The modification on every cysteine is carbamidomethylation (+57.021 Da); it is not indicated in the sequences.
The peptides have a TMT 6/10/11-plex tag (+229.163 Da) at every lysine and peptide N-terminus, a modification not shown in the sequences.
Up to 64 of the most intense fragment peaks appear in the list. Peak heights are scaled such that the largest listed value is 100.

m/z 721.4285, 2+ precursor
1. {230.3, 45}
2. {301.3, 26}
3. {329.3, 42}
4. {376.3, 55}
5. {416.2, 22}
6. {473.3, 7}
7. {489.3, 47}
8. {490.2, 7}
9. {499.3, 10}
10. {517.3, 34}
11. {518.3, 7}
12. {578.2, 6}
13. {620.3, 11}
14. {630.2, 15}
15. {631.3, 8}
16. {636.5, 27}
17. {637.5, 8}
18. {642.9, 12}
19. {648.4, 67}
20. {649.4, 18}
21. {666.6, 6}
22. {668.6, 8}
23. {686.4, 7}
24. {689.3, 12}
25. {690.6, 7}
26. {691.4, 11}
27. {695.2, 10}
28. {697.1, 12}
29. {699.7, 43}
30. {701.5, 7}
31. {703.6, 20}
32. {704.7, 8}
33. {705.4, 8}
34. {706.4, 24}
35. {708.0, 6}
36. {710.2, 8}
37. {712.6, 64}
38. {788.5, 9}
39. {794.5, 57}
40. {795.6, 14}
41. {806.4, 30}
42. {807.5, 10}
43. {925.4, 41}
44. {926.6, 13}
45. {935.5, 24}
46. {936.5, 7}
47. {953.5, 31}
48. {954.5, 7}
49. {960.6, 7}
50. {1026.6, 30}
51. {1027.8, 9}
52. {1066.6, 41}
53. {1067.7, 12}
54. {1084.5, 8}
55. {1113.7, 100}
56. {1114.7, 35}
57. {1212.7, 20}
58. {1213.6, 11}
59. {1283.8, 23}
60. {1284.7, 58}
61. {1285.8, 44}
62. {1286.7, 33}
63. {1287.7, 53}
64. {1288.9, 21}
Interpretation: VSTMASFLK (secure)
Mods: only the fixed ones; Mass error: +0.6 ppm; Cleavages seen: 7 of 8; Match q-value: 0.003; Source protein: Drebrin-like protein (DBNL, Q9UJU6); Residues: 101-109
Ion assignments: 376.3 (y_1); 636.5 (y_3); 794.5 (y_5); 925.4 (y_6); 1026.6 (y_7); 1113.7 (y_8); 329.3 (b_1); 416.2 (b_2); 517.3 (b_3); 648.4 (b_4); 806.4 (b_6); 953.5 (b_7); 1066.6 (b_8); 705.4 (y_4-H2O); 706.4 (y_4-NH3); 499.3 (b_3-H2O); 701.5 (b_5-H2O); 788.5 (b_6-H2O); 935.5 (b_7-H2O); 301.3 (a_1); 691.4 (a_5); 489.3 (y_2 or a_3); 712.6 (p-H2O++); 518.3 (b_3 isotope); 637.5 (y_3 isotope); 649.4 (b_4 isotope); 795.6 (y_5 isotope); 807.5 (b_6 isotope); 926.6 (y_6 isotope); 936.5 (b_7-H2O isotope); 954.5 (b_7 isotope); 1027.8 (y_7 isotope); 1067.7 (b_8 isotope); 1114.7 (y_8 isotope)

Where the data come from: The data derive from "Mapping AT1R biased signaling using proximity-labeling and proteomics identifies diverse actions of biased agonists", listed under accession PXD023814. The sample derives from Homo sapiens. Sample details: material: cells (streptavidin-enriched proximity-labeled proteins); genotype: doxycycline-inducible AT1R-APEX overexpression; extract: biotin-streptavidin enrichment; method: TMT multiplexed labeling, Orbitrap. Digestion: trypsin. Fragmentation by CID. The fragment scans are low resolution (about ±0.5 m/z).